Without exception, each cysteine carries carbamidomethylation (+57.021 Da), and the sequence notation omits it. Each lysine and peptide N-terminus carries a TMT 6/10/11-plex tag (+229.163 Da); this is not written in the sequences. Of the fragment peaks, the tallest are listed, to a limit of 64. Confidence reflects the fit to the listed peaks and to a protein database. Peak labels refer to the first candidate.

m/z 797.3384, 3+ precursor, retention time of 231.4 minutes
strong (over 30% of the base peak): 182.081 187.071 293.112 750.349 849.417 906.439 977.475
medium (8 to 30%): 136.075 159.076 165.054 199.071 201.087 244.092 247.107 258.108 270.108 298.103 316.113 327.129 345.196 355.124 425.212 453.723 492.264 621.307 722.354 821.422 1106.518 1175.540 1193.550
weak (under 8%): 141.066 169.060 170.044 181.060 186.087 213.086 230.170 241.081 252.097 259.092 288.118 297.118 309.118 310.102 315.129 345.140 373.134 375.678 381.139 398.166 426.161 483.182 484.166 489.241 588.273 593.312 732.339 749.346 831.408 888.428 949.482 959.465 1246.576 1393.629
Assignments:
* 182.08 = y1 +Y
* 345.20 = b1 +D
* 492.26 = b2 +F
* 621.31 = b3 +E
* 750.35 = b4 +E
* 849.42 = b5 +V
* 906.44 = b6 +G
* 977.48 = b7 +A
* 1106.52 = b8 +E
* 1193.55 = b9 +S
* 1393.63 = b11 +AE
* 293.11 = y2-H2O
* 732.34 = b4-H2O
* 831.41 = b5-H2O
* 888.43 = b6-H2O
* 959.47 = b7-H2O
* 1175.54 = b9-H2O
* 1246.58 = b10-H2O
* 593.31 = a3
* 722.35 = a4
* 821.42 = a5
* 949.48 = a7
* 141.07 = int(SA-H2O)
* 159.08 = int(SA)
* 169.06 = int(EG-H2O)
* 186.09 = int(GAG)
* 187.07 = int(EG)
* 201.09 = int(AE)
* 241.08 = int(EE-H2O)
* 244.09 = int(GEG)
* 258.11 = int(GAE)
* 259.09 = int(EE)
* 270.11 = int(AES-H2O)
* 288.12 = int(AES)
* 298.10 = int(EGE-H2O)
* 315.13 = int(EGAG)
* 316.11 = int(EGE)
* 345.14 = int(GAES)
* 373.13 = int(GEGE)
* 136.08 = immonium Y
* 230.17 = tag ion
Best hit: DFEEVGAESAEGAGEGEGEEY
Estimated probability: 99%
Alternative assignments: none
Modifications: only the fixed ones
Elemental formula: C97[13C]4H145N22[15N]O44
Theoretical neutral mass: 2388.9920 Da
Error: +0.6 ppm
Explained intensity: 80%
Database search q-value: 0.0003

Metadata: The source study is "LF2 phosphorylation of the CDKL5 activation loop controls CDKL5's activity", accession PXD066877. The sample was obtained from Chlamydomonas reinhardtii. Sample details: method: TMT 6-plex, Q Exactive Plus. Protein cleavage by trypsin. Fragmentation by HCD.